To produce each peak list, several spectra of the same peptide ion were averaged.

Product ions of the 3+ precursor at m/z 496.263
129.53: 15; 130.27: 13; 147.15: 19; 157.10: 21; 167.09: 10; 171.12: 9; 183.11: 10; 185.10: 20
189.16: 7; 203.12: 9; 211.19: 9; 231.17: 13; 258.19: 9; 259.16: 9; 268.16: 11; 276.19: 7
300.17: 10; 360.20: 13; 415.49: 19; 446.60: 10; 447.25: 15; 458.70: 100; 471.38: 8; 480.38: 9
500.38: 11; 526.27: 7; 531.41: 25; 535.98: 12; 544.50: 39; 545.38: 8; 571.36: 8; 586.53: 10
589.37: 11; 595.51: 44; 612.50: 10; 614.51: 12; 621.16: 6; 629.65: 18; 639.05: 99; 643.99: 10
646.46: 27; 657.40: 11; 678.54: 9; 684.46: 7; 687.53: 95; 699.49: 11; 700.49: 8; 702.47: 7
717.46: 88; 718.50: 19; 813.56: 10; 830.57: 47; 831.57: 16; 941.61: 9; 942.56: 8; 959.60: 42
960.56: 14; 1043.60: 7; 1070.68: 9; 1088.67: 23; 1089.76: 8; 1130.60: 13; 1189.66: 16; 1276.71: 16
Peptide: IPSTEEIADRVEK
How sure: 99%
Modifications: none | Elemental formula: C63H107N17O24 | Calculated monoisotopic mass: 1485.7675 Da | Matched intensity: 67% | Bond coverage: 11 of 12 | Order taken from the database: R10-V11
What each peak is: 147.15 y1, 276.19 y2, 531.41 y4, 646.46 y5, 717.46 y6, 830.57 y7, 959.60 y8, 480.38 y8++, 1088.67 y9, 1189.66 y10, 595.51 y10++, 1276.71 y11, 639.05 y11++, 687.53 y12++, 458.70 y12+++, 211.19 b2, 657.40 b6, 258.19 y2-H2O, 699.49 y6-H2O, 813.56 y7-NH3, 941.61 y8-H2O, 471.38 y8-H2O++, 535.98 y9-H2O++, 586.53 y10-H2O++, 678.54 y12-H2O++, 500.38 a5, 718.50 y6 M+1, 831.57 y7 M+1, 960.56 y8 M+1, 1089.76 y9 M+1

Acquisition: Species of origin: Zea mays. Fragmentation method: HCD. Fragment tolerance: 0.5 m/z.